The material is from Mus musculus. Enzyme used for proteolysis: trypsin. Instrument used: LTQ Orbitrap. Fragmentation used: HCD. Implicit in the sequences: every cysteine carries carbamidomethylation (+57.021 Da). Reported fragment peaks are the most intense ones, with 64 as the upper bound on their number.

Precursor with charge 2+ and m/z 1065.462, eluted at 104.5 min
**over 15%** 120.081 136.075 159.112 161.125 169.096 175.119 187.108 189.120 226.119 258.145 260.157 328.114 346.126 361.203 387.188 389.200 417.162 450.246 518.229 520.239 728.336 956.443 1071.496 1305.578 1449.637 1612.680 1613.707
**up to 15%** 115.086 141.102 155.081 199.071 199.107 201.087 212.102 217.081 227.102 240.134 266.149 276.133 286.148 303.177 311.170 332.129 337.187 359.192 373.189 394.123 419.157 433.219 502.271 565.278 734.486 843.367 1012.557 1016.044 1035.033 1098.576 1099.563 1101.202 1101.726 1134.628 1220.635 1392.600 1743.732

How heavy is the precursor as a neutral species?
Taking the proton mass 1.00728 off the m/z and then multiplying by 2 gives 2128.909 Da.

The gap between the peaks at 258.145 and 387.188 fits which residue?
The match is glutamate (E): gap 129.043, residue mass 129.043.

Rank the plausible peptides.
[Dimethyl]-SAAEMYGSSFDLDYDFQR
Est. probability: 90%
Other contenders: none in contention

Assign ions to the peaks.
120.081 -> F immonium; 136.075 -> Y immonium; 159.112 -> a2; 169.096 -> b2-H2O; 175.119 -> y1; 187.108 -> b2; 201.087 -> internal AE; 240.134 -> b3-H2O; 258.145 -> b3; 276.133 -> internal FQ; 286.148 -> y2-NH3; 303.177 -> y2; 332.129 -> internal AEM; 359.192 -> a4; 387.188 -> b4; 394.123 -> internal DYD; 433.219 -> y3-NH3; 450.246 -> y3; 518.229 -> b5; 565.278 -> y4; 728.336 -> y5; 843.367 -> y6; 956.443 -> y7; 1305.578 -> y10; 1392.600 -> y11; 1449.637 -> y12; 1612.680 -> y13; 1743.732 -> y14

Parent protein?
Isoform C1 of Heterogeneous nuclear ribonucleoproteins C1/C2 (Hnrnpc, Q9Z204-2), residues 100 to 117.

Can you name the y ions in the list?
y1, y2, y3, y4, y5, y6, y7, y10, y11, y12, y13 and y14.